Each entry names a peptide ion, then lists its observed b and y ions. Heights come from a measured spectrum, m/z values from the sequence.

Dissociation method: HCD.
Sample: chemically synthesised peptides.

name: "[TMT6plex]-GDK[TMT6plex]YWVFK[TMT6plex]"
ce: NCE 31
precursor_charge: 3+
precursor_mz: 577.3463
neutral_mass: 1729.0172
masses: [1354.756, 1207.688, 1108.619, 971.555, 922.540, 808.492, 722.424, 677.882, 664.910, 622.413, 604.347, 554.813, 523.344, 461.774, 402.219, 380.242, 376.276, 287.192]
heights: [2, 5, 5, 15, 6, 29, 8, 26, 100, 55, 98, 97, 84, 44, 66, 23, 28, 5]
ann: ["b7", "b6", "b5", "y5", "b4", "y4", "y7++", "b7++", "y6++", "y3", "b6++", "b5++", "y2", "b4++", "b2", "b3++", "y1", "b1"]

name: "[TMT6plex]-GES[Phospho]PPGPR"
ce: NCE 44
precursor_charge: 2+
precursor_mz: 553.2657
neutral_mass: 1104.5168
masses: [523.299, 426.246, 416.234, 329.193, 287.192, 272.172, 175.119]
heights: [100, 10, 28, 7, 15, 8, 27]
ann: ["y5", "y4", "b2", "y3", "b1", "y2", "y1"]

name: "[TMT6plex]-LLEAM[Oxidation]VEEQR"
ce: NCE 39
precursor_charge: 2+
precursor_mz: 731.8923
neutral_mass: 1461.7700
masses: [1288.666, 1160.607, 1120.530, 1031.564, 1007.446, 902.522, 878.404, 803.453, 660.331, 656.418, 585.381, 561.263, 456.338, 432.220, 343.254, 303.178, 175.119]
heights: [2, 2, 3, 2, 2, 2, 2, 11, 11, 45, 54, 8, 42, 30, 84, 100, 58]
ann: ["b9", "b8", "y9", "b7", "y8", "b6", "y7", "b5", "y5", "b4", "b3", "y4", "b2", "y3", "b1", "y2", "y1"]

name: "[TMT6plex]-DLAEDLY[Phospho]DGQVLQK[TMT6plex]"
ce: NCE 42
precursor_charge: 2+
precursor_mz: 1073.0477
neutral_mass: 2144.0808
masses: [1301.550, 1244.529, 1129.502, 1016.594, 901.567, 886.472, 773.388, 716.487, 658.361, 617.418, 529.318, 504.334, 458.281, 376.276, 345.197]
heights: [4, 6, 6, 4, 13, 12, 72, 10, 21, 27, 33, 28, 42, 53, 100]
ann: ["b9", "b8", "b7", "y7", "y6", "b6", "b5", "y4", "b4", "y3", "b3", "y2", "b2", "y1", "b1"]

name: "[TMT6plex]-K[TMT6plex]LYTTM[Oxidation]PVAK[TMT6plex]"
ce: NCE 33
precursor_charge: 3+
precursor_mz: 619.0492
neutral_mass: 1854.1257
masses: [1212.706, 1155.628, 1065.671, 992.565, 964.623, 891.517, 863.576, 790.469, 740.436, 704.917, 655.383, 643.434, 606.857, 587.428, 546.381, 533.339, 482.815, 447.313, 432.291, 395.738, 376.276, 350.760, 322.221, 294.218]
heights: [4, 1, 5, 3, 3, 3, 4, 4, 3, 7, 2, 100, 68, 4, 15, 55, 24, 39, 20, 4, 16, 8, 22, 4]
ann: ["b6", "y8", "b5", "y7", "b4", "y6", "b3", "y5", "b9++", "b8++", "b7++", "y4", "b6++", "b1", "y3", "b5++", "b4++", "y2", "b3++", "y5++", "y1", "b2++", "y4++", "b1++"]

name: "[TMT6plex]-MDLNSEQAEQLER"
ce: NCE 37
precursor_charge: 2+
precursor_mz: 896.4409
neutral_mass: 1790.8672
masses: [1617.763, 1431.671, 1375.636, 1316.644, 1247.578, 1203.560, 1118.535, 1089.517, 1047.498, 1002.485, 919.439, 873.442, 790.397, 745.384, 703.365, 674.347, 589.322, 545.304, 476.238, 417.246, 361.211, 304.162, 175.119]
heights: [17, 23, 8, 56, 20, 20, 16, 17, 28, 9, 35, 27, 19, 13, 30, 9, 13, 30, 100, 5, 26, 6, 94]
ann: ["b12", "y12", "b10", "y11", "b9", "y10", "b8", "y9", "b7", "y8", "b6", "y7", "b5", "y6", "b4", "y5", "b3", "y4", "b2", "y3", "b1", "y2", "y1"]

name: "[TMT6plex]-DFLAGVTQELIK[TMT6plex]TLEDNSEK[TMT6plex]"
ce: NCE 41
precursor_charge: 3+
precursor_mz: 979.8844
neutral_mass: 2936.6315
masses: [1303.710, 1190.625, 1164.595, 1063.547, 1061.583, 950.463, 933.524, 887.529, 832.477, 821.420, 761.430, 733.408, 706.393, 676.387, 605.350, 592.350, 505.318, 492.266, 376.276, 345.197]
heights: [7, 12, 14, 7, 6, 8, 8, 5, 24, 12, 4, 49, 32, 39, 65, 14, 13, 81, 66, 100]
ann: ["b10", "b9", "y8", "y7", "b8", "y6", "b7", "b12++", "b6", "y5", "y9++", "b5", "y4", "b4", "b3", "y3", "y2", "b2", "y1", "b1"]

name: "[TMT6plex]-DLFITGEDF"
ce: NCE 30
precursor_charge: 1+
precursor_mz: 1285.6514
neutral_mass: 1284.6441
masses: [1120.572, 1005.545, 941.461, 876.503, 828.377, 819.481, 718.434, 681.309, 605.350, 568.225, 458.281, 345.197, 281.113]
heights: [53, 36, 1, 16, 1, 47, 92, 2, 100, 3, 37, 28, 1]
ann: ["b8", "b7", "y8", "b6", "y7", "b5", "b4", "y6", "b3", "y5", "b2", "b1", "y2"]

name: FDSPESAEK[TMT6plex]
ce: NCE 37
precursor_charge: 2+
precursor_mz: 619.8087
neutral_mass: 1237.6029
masses: [1091.542, 976.515, 889.483, 792.430, 663.387, 576.355, 505.318, 488.761, 445.245, 396.719, 376.276, 350.135, 263.103]
heights: [3, 6, 26, 37, 100, 43, 48, 3, 34, 1, 38, 7, 28]
ann: ["y8", "y7", "y6", "y5", "y4", "y3", "y2", "y7++", "y6++", "y5++", "y1", "b3", "b2"]

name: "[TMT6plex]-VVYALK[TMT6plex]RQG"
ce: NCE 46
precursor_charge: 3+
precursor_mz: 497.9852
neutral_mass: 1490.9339
masses: [1064.641, 901.578, 775.492, 662.407, 591.370, 582.359, 566.878, 532.824, 428.307, 360.199, 329.239]
heights: [13, 8, 12, 43, 73, 10, 4, 5, 100, 13, 81]
ann: ["y7", "y6", "b5", "b4", "b3", "y8++", "b6++", "y7++", "b2", "y3", "b1"]

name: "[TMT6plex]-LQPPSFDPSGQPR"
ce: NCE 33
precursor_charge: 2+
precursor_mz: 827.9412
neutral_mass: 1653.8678
masses: [1312.628, 1184.569, 1087.517, 1014.546, 990.464, 756.363, 641.337, 592.788, 568.366, 471.313, 343.254, 272.172, 175.119]
heights: [2, 15, 4, 22, 1, 1, 100, 8, 2, 52, 27, 4, 2]
ann: ["y12", "y11", "y10", "b7", "y9", "y7", "y6", "y11++", "b3", "b2", "b1", "y2", "y1"]

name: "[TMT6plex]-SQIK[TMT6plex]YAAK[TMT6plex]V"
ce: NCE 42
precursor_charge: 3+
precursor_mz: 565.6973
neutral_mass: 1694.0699
masses: [1220.740, 915.603, 780.482, 689.945, 625.915, 617.418, 610.874, 575.355, 569.373, 558.345, 546.381, 539.837, 475.344, 458.305, 445.261, 317.202]
heights: [9, 9, 75, 32, 17, 87, 47, 73, 30, 56, 65, 54, 56, 69, 100, 60]
ann: ["b7", "b4", "y5", "y8++", "y7++", "y4", "b7++", "b6++", "y6++", "b3", "y3", "b5++", "y2", "b4++", "b2", "b1"]

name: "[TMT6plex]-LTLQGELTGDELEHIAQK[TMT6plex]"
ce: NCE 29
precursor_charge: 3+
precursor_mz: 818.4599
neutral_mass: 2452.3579
masses: [1628.858, 1499.815, 1469.780, 1386.731, 1368.732, 1311.711, 1257.689, 1196.684, 1142.662, 1085.640, 1067.641, 1056.063, 1039.552, 1005.539, 984.593, 975.523, 954.557, 948.997, 940.004, 884.968, 883.462, 871.509, 825.514, 791.936, 742.466, 735.393, 688.456, 685.445, 684.870, 656.359, 598.845, 575.371, 557.386, 534.324, 504.334, 477.782, 444.302, 413.261, 376.276, 343.254]
heights: [26, 7, 3, 14, 4, 2, 15, 2, 4, 10, 5, 5, 5, 1, 19, 11, 13, 2, 21, 7, 44, 24, 25, 4, 5, 4, 44, 14, 7, 1, 10, 100, 8, 8, 24, 6, 6, 27, 20, 9]
ann: ["b13", "b12", "y11", "b11", "y10", "y9", "b10", "y8", "b9", "b8", "y7", "y17++", "b17++", "y16++", "b7", "b16++", "y6", "y15++", "b15++", "y14++", "b14++", "b6", "y5", "y12++", "b5", "y11++", "y4", "b4", "y10++", "y9++", "y8++", "y3", "b3", "y7++", "y2", "y6++", "b2", "y5++", "y1", "b1"]